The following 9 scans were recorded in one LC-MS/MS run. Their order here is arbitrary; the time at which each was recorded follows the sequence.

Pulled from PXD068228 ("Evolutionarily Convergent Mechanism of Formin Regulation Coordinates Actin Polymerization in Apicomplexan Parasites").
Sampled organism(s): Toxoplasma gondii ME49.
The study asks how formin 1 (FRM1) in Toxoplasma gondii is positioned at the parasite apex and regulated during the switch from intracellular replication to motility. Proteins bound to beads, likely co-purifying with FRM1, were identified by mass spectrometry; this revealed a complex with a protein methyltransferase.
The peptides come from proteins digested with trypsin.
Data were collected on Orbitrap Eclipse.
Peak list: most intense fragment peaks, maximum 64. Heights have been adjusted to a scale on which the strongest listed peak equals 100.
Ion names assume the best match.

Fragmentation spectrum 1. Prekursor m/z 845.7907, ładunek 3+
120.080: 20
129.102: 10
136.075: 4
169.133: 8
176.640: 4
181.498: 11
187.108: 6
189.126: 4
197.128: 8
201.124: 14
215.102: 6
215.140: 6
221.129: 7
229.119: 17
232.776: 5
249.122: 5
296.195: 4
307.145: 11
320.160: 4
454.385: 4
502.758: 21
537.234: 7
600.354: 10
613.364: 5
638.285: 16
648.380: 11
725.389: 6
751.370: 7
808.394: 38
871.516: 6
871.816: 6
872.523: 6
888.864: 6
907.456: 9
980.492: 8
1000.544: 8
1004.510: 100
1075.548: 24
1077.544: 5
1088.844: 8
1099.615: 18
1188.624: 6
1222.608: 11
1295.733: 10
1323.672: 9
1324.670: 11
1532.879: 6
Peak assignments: Imm-F = 120.080; y(1)-18 = 129.102; int(PV-28) = 169.133; int(PV) = 197.128; a(2) = 201.124; int(LT) = 215.140; int(TF-28) = 221.129; b(2) = 229.119; int(TF) = 249.122; y(2) = 307.145; int(TFA) = 320.160; y(9)^2 = 502.758; y(4) = 537.234; b(6) = 613.364; y(5) = 638.285; b(13)-18^2 = 648.380; y(6) = 751.370; y(7) = 808.394; y(8) = 907.456; b(10) = 1000.544; y(9) = 1004.510; y(10) = 1075.548; b(11) = 1099.615; y(11) = 1222.608; b(13)-18 = 1295.733; y(12) = 1323.672; y(12)+i = 1324.670
Top candidate: VETGILKAGMVLTFAPVGLTTEC(cam)K (firm, 99%)
Eluted at 100.5 min

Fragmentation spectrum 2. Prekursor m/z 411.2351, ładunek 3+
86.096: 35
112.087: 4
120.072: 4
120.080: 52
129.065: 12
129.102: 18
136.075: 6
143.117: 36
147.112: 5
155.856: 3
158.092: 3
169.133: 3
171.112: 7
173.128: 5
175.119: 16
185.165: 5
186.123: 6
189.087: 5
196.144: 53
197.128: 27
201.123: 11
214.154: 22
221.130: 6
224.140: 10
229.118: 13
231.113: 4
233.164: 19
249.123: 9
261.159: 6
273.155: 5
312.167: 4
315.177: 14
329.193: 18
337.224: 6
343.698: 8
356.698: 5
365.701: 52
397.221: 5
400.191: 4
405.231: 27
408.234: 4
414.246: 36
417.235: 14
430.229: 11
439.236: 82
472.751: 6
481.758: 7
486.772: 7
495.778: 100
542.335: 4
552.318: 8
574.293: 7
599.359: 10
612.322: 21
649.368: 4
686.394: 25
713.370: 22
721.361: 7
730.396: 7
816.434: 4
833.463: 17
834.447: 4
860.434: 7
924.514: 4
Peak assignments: Imm-L/I = 86.096; Imm-R-17 = 112.087; Imm-F = 120.080; y(1)-17 = 158.092; y(1) = 175.119; a(2) = 214.154; int(FT-28) = 221.130; b(2)-18 = 224.140; int(FT-18) = 231.113; int(LF-28) = 233.164; int(FT) = 249.123; int(LF) = 261.159; y(3)-17 = 312.167; y(6)^2 = 315.177; y(3) = 329.193; b(3)-18 = 337.224; y(7)-18^2 = 356.698; y(7)^2 = 365.701; prec-18^3 = 405.231; y(8)-18^2 = 430.229; y(8)^2 = 439.236; y(9)-18^2 = 486.772; y(9)^2 = 495.778; y(10)^2 = 552.318; y(6)-17 = 612.322; y(7)-17 = 713.370; y(7) = 730.396; y(8)-17 = 860.434
Top candidate: QILFTGSRPGR (firm, 99%)
Eluted at 30.2 min

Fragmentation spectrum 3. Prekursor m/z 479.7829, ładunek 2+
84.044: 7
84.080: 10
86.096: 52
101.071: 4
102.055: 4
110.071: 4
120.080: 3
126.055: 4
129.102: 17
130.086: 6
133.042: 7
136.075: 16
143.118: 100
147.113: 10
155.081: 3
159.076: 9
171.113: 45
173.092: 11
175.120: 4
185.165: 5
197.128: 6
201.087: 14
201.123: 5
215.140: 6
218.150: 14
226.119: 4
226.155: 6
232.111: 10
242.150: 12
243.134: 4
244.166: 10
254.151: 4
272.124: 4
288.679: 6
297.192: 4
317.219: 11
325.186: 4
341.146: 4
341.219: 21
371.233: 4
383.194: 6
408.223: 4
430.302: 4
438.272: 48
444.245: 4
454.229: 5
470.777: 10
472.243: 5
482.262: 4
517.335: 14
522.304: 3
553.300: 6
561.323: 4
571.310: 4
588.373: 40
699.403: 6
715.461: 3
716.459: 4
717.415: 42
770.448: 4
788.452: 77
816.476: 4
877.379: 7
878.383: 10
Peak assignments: Imm-E-18 = 84.044; Imm-K-17 = 84.080; Imm-L/I = 86.096; Imm-E = 102.055; y(1)-18 = 129.102; y(1)-17 = 130.086; a(2) = 143.118; y(1) = 147.113; int(AS) = 159.076; b(2) = 171.113; int(AE-28) = 173.092; int(AE) = 201.087; y(2)-17 = 201.123; y(2) = 218.150; b(3) = 242.150; int(AEA) = 272.124; y(3) = 317.219; y(4) = 430.302; prec-18^2 = 470.777; y(5) = 517.335; y(6) = 588.373; y(7)-18 = 699.403; y(7) = 717.415; y(8)-18 = 770.448; y(8) = 788.452
Top candidate: GLAEASLVAK (firm, 99%)
Eluted at 39.5 min

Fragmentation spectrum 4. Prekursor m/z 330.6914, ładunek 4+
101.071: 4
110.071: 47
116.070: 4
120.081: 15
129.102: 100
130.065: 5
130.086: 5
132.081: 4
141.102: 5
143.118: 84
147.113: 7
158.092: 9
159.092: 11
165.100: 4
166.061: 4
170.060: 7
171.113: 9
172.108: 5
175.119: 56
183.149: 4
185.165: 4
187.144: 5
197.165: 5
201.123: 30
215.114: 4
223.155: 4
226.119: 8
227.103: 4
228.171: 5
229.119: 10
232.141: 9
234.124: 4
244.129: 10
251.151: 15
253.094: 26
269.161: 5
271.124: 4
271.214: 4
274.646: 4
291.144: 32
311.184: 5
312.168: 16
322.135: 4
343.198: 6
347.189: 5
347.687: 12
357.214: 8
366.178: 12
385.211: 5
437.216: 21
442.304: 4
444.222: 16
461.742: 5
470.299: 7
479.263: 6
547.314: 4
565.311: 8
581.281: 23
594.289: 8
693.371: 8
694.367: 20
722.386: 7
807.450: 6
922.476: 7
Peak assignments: Imm-H = 110.071; a(2) = 143.118; y(1)-17 = 158.092; y(3)^2 = 165.100; b(2) = 171.113; y(1) = 175.119; int(DI-28) = 201.123; y(2)-17 = 215.114; int(LH-28) = 223.155; int(VK) = 228.171; int(DI) = 229.119; y(2) = 232.141; int(KD) = 244.129; int(LH) = 251.151; int(HD) = 253.094; y(5)^2 = 291.144; y(3)-18 = 311.184; y(3)-17 = 312.168; int(VKD) = 343.198; y(6)^2 = 347.687; int(KDI) = 357.214; int(LHD) = 366.178; y(4) = 444.222; y(8)^2 = 461.742; int(KDIL) = 470.299; int(DILH) = 479.263; y(5) = 581.281; y(6) = 694.367; y(7) = 807.450; y(8) = 922.476
Top candidate: GLVKDILHDPGR (firm, 99%)
Eluted at 41.5 min

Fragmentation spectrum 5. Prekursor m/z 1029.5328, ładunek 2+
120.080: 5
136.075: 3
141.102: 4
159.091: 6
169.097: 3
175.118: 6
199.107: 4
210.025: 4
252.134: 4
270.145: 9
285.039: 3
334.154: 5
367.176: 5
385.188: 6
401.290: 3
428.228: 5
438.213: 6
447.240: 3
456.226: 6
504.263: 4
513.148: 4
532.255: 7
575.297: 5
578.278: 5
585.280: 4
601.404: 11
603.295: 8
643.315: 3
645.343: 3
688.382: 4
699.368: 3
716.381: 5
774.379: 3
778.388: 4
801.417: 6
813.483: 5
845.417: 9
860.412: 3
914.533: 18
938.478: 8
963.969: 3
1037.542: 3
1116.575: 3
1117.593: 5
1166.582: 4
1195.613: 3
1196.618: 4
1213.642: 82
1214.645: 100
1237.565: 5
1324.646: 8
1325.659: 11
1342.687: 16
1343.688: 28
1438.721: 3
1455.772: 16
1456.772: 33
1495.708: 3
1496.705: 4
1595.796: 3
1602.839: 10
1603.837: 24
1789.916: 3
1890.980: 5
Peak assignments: Imm-F = 120.080; a(2) = 141.102; Imm-W = 159.091; b(2) = 169.097; y(1) = 175.118; int(PT) = 199.107; b(3)-18 = 252.134; b(3) = 270.145; int(WF) = 334.154; int(PTW-18) = 367.176; int(PTW) = 385.188; y(3) = 401.290; a(4) = 428.228; b(4)-18 = 438.213; int(WFL) = 447.240; b(4) = 456.226; int(PTWF) = 532.255; a(5) = 575.297; b(5)-18 = 585.280; y(5) = 601.404; b(5) = 603.295; int(PTWFL) = 645.343; a(6) = 688.382; b(6) = 716.381; int(PTWFLE) = 774.379; y(7) = 813.483; b(7) = 845.417; y(8) = 914.533; y(11)-17 = 1196.618; y(11) = 1213.642; y(11)+i = 1214.645; y(12)-17 = 1325.659; y(12) = 1342.687; y(13) = 1455.772; y(14) = 1602.839
Top candidate: APTWFLEPSDTPDTVIIR (firm, 99%)
Eluted at 99.4 min

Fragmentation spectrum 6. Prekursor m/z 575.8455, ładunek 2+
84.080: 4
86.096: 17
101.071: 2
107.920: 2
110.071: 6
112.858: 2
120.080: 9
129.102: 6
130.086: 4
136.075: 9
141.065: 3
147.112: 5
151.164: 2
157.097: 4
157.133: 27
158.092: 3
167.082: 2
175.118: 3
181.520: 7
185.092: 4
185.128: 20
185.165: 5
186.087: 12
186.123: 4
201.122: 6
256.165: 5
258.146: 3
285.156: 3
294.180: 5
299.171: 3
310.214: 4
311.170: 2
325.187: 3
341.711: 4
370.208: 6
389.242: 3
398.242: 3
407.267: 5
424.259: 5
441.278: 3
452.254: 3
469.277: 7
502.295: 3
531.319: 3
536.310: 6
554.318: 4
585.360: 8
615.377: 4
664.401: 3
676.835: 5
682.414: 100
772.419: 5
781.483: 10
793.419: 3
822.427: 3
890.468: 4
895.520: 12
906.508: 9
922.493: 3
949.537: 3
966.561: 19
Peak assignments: Imm-K-17 = 84.080; Imm-L/I = 86.096; y(1)-18 = 129.102; y(1)-17 = 130.086; y(1) = 147.112; a(2) = 157.133; int(AN-28) = 158.092; b(2) = 185.128; int(AN) = 186.087; b(3) = 256.165; y(2)-18 = 258.146; int(ANV) = 285.156; int(VPP) = 294.180; int(LAN) = 299.171; int(PVL) = 310.214; int(NVP) = 311.170; y(6)^2 = 341.711; b(4) = 370.208; y(3) = 389.242; int(LANV) = 398.242; int(PPVL) = 407.267; b(5)-17 = 452.254; b(5) = 469.277; y(10)-18^2 = 531.319; int(PPVLE) = 536.310; y(5) = 585.360; y(6)-18 = 664.401; y(6) = 682.414; y(7) = 781.483; y(8) = 895.520; y(9)-17 = 949.537; y(9) = 966.561
Top candidate: ALANVPPVLEK (firm, 99%)
Eluted at 59.8 min

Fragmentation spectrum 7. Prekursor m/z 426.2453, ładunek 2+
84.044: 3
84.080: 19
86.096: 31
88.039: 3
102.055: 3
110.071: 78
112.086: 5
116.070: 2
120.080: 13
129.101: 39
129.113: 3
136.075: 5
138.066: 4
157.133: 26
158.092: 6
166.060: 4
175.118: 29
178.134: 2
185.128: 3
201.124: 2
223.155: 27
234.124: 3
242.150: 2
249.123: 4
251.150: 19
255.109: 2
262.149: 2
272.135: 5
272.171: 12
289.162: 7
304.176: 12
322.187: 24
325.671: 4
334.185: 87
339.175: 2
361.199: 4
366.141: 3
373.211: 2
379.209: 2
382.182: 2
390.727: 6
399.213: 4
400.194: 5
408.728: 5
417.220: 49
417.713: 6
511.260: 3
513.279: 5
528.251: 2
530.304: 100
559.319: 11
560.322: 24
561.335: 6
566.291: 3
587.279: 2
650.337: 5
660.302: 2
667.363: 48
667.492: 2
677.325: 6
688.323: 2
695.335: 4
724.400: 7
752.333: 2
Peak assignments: Imm-Q-17 = 84.044; Imm-L/I = 86.096; Imm-H = 110.071; Imm-R-17 = 112.086; Imm-R = 129.113; a(2) = 157.133; y(1)-17 = 158.092; y(1) = 175.118; b(2) = 185.128; int(LH-28) = 223.155; int(IQ) = 242.150; int(LH) = 251.150; y(2)-17 = 272.135; y(2) = 289.162; b(3)-18 = 304.176; b(3) = 322.187; y(5)-17^2 = 325.671; y(5)^2 = 334.185; int(HIQ) = 379.209; y(6)^2 = 390.727; y(3)-17 = 400.194; y(3) = 417.220; y(4)-17 = 513.279; y(4) = 530.304; y(5)-17 = 650.337; y(5) = 667.363
Top candidate: ALHIQNR (firm, 99%)
Eluted at 13.2 min

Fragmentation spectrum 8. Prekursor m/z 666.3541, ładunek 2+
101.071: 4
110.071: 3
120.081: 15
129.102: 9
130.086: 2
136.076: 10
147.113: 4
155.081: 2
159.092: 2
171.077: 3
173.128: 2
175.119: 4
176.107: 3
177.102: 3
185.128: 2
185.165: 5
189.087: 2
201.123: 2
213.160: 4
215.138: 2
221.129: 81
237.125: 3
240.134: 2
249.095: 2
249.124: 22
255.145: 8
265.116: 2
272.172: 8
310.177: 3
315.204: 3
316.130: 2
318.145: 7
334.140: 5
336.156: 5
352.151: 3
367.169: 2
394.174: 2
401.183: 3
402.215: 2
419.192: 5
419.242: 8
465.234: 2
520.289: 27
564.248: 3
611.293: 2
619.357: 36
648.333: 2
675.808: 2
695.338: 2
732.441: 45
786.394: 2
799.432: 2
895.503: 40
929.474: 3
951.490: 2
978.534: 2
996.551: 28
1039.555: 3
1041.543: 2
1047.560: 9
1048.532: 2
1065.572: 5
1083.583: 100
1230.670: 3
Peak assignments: Imm-F = 120.081; Imm-Y = 136.076; int(ST-18) = 171.077; int(VT-28) = 173.128; y(1) = 175.119; int(LV-28) = 185.165; int(ST) = 189.087; int(VT) = 201.123; int(LV) = 213.160; a(2) = 221.129; int(TY-28) = 237.125; b(2) = 249.124; y(2)-17 = 255.145; int(TY) = 265.116; y(2) = 272.172; b(3)-18 = 318.145; int(STY-18) = 334.140; b(3) = 336.156; int(STY) = 352.151; y(3)-17 = 402.215; b(4)-18 = 419.192; y(3) = 419.242; int(STYL) = 465.234; y(4) = 520.289; y(5) = 619.357; b(6)-18 = 695.338; y(6) = 732.441; y(7) = 895.503; y(8)-18 = 978.534; y(8) = 996.551; y(9)-18 = 1065.572; y(9) = 1083.583
Top candidate: TFSTYLVTFPR (firm, 99%)
Eluted at 84.0 min

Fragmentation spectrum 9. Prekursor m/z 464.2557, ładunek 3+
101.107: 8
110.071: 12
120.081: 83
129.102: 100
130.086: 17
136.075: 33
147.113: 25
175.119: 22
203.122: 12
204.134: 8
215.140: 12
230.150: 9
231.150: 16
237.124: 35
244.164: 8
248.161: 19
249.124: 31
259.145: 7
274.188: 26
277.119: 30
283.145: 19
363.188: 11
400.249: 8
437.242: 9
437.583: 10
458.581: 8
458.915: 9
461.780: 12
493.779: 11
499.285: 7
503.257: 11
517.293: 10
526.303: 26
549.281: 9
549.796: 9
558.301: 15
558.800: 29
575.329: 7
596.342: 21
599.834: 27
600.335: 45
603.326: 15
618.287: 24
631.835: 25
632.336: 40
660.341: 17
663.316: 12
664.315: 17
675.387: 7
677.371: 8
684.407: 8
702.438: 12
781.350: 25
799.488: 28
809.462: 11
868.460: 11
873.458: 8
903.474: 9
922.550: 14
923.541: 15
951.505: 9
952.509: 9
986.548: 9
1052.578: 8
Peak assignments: a(1) = 101.107; Imm-F = 120.081; y(1)-18 = 129.102; y(1)-17 = 130.086; y(1) = 147.113; y(2)-18 = 230.150; y(2) = 248.161; b(2)-17 = 259.145; y(8)^2 = 437.242; prec-17^3 = 458.581; prec-17^3+i = 458.915; y(9)-64^2 = 461.780; y(9)^2 = 493.779; y(10)-64^2 = 526.303; y(10)^2 = 558.301; b(5) = 575.329; y(6)-64 = 596.342; y(11)-64^2 = 599.834; y(11)^2 = 631.835; y(6) = 660.341; y(8)-64 = 809.462; y(8) = 873.458; y(9)-64 = 922.550; y(9) = 986.548
Top candidate: KFELGRPPAM(ox)TK (firm, 99%)
Eluted at 20.4 min